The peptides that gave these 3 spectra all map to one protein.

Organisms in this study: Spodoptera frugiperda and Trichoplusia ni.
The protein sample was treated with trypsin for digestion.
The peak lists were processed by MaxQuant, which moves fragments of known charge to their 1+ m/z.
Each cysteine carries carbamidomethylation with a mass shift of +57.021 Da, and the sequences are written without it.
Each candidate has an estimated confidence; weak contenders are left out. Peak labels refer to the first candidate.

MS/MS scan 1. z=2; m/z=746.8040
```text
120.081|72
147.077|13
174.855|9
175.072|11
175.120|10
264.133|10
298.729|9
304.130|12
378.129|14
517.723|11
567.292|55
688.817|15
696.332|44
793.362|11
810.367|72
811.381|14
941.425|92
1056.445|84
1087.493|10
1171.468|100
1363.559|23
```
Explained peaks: 175.12 [y1 +R]; 567.29 [y5]; 696.33 [y6 +E]; 810.37 [y7 +N]; 941.43 [y8 +M]; 1056.45 [y9 +D]; 1171.47 [y10 +D]; 175.07 [b2 +SS]; 793.36 [y7-NH3]; 304.13 [b3-H2O]; 147.08 [a2]; 378.13 [int. FDD]; 120.08 [imm. F]
Call: SSFDDMNEGTSFR
Posterior probability: 0.99

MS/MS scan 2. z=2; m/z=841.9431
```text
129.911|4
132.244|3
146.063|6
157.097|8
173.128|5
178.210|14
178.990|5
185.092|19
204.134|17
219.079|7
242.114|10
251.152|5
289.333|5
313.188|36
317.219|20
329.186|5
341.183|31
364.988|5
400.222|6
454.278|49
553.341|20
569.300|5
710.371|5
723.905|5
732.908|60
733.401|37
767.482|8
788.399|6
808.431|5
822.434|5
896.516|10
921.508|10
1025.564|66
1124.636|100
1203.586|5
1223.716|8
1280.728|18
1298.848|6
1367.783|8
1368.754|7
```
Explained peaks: 204.13 [y2 +GK]; 317.22 [y3 +I]; 454.28 [y4 +H]; 553.34 [y5 +V]; 767.48 [y7 +TL]; 896.52 [y8 +E]; 1025.56 [y9 +E]; 1124.64 [y10 +V]; 1223.72 [y11 +V]; 1280.73 [y12 +G]; 732.91 [y14 2+ +PS]; 219.08 [b2 +MS]; 723.91 [y14-H2O 2+]; 157.10 [int. GV]; 185.09 [int. SP]; 242.11 [int. PSG]; 251.15 [int. HI]; 341.18 [int. PSGV]
Call: MSPSGVVEETLVHIGK
Posterior probability: 0.99

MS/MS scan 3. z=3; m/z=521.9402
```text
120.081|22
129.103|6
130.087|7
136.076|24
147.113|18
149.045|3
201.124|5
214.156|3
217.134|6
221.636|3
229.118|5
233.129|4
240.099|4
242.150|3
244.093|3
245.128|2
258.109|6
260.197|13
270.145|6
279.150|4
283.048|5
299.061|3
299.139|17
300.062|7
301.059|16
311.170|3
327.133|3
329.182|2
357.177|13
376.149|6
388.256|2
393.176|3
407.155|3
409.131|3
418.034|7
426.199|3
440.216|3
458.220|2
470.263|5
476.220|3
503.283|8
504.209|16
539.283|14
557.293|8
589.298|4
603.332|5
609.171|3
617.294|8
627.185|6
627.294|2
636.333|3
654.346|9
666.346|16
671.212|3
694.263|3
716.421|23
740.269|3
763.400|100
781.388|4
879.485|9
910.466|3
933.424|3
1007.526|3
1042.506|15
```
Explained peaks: 147.11 [y1 +K]; 260.20 [y2 +I]; 388.26 [y3 +Q]; 503.28 [y4 +D]; 666.35 [y5 +Y]; 763.40 [y6 +P]; 910.47 [y7 +F]; 1007.53 [y8 +P]; 229.12 [b2 +VE]; 357.18 [b3 +Q]; 470.26 [b4 +I]; 557.29 [b5 +S]; 654.35 [b6 +P]; 129.10 [y1-H2O]; 130.09 [y1-NH3]; 539.28 [b5-H2O]; 636.33 [b6-H2O]; 201.12 [a2]; 329.18 [a3]; 214.16 [int. QI-CO]; 217.13 [int. PF-CO]; 240.10 [int. EQ-H2O]; 242.15 [int. QI]; 244.09 [int. DQ]; 245.13 [int. PF]; 258.11 [int. EQ]; 376.15 [int. PYD]; 407.16 [int. YDQ]; 504.21 [int. PYDQ]; 617.29 [int. PYDQI]; 120.08 [imm. F]; 136.08 [imm. Y]
Call: VEQISPFPYDQIK
Posterior probability: 0.99

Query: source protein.
2-oxoglutarate dehydrogenase, mitochondrial (LOC113495459, A0A7E5VP95, Trichoplusia ni).

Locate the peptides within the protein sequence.
MSPSGVVEETLVHIGK (613-628), SSFDDMNEGTSFR (880-892), VEQISPFPYDQIK (940-952).

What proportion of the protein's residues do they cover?
In residues: 42 of 1061, or 4%.